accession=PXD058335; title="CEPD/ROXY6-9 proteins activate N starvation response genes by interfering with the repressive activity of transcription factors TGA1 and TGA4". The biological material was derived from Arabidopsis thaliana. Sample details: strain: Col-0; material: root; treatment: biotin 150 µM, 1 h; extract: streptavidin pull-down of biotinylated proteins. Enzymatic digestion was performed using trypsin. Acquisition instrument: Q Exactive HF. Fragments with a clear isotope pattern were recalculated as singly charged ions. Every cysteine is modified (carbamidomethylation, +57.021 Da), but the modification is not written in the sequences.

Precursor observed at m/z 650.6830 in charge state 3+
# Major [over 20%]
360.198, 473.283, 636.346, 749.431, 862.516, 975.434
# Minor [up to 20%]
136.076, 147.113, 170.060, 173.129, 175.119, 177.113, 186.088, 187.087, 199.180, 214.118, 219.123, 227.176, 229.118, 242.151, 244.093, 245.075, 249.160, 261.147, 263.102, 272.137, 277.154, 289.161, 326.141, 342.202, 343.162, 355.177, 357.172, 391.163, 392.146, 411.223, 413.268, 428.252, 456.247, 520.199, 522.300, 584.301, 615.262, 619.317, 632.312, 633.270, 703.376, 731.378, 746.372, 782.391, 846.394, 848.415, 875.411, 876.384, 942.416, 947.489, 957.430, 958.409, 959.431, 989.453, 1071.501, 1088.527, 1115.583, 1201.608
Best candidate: VNEIQFDEILIYLANR
Certainty: 99%
Modified residues: none; Theoretical neutral mass: 1949.0258 Da; Precursor error: +0.7 ppm; Intensity explained: 79%; Backbone bonds with an ion: 14 of 15; Observed mass: 1949.027 Da
Fragment annotation:
mz,ion
636.346,y5
749.431,y6
473.283,y4
862.516,y7
360.198,y3
975.434,b8
136.076,imm(Y)
1088.527,b9
343.162,b3
584.301,b5
175.119,y1
199.180,int(IL-CO)
249.160,int(IY-CO)
214.118,b2
289.161,y2
456.247,b4
731.378,b6
846.394,b7
277.154,int(IY)
227.176,int(IL)
1071.501,b9-NH3
1201.608,b10
244.093,int(NE)
392.146,int(FDE)
263.102,int(FD)
619.317,y5-NH3
272.137,y2-NH3
245.075,int(DE)
958.409,b8-NH3
703.376,a6
957.430,b8-H2O
242.151,int(IQ)
391.163,int(QFD)
186.088,int(AN)
428.252,a4